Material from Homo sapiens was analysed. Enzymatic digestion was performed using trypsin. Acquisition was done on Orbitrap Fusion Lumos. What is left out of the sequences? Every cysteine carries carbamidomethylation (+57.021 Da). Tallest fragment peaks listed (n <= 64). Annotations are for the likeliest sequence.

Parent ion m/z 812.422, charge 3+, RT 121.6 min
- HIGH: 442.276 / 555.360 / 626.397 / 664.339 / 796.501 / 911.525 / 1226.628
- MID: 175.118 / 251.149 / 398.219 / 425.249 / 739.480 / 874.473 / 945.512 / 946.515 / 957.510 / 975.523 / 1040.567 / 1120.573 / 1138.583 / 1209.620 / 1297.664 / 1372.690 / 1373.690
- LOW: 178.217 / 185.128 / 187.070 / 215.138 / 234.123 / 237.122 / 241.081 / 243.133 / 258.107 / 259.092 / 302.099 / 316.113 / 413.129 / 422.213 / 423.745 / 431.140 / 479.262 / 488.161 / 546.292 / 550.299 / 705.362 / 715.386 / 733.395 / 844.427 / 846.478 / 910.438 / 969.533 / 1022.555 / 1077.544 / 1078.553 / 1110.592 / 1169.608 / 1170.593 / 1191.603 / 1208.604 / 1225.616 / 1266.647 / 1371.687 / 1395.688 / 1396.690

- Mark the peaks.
  y(1) 175.12; y(4) 442.28; y(5) 555.36; y(6) 626.40; y(7) 739.48; y(8) 796.50; y(9) 911.53; y(10) 1040.57; y(11) 1169.61; y(12) 1226.63; y(13) 1297.66; b(2) 243.13; b(5) 550.30; b(6) 664.34; b(8) 874.47; b(9) 975.52; b(10) 1138.58; b(11) 1209.62; b(12) 1266.65; b(13) 1395.69; y(4)-NH3 425.25; y(10)-H2O 1022.56; b(9)-H2O 957.51; b(9)-H2O(2+) 479.26; b(10)-H2O 1120.57; b(11)-H2O 1191.60; a(2) 215.14; a(8) 846.48; a(10) 1110.59; int. LA 185.13; int. GE 187.07; int. EE-H2O 241.08; int. AGE 258.11; int. EE 259.09; int. EDG 302.10; int. GEE 316.11; int. LGHN 422.21; int. GEED 431.14; int. PLTYA 546.29; b(13)+i 1396.69

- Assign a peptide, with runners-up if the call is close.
  LELGHNPLTYAGEEDGLALPGLR [0.99]

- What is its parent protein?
  Chondroadherin-like protein (CHADL, Q6NUI6), residues 235 to 257.

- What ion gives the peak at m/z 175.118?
  The annotation at m/z 175.118 is y(1), which stands for the last residue (R), charge 1+.

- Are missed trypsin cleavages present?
  Count: 0.

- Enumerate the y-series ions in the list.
  y1, y4, y5, y6, y7, y8, y9, y10, y11, y12 and y13.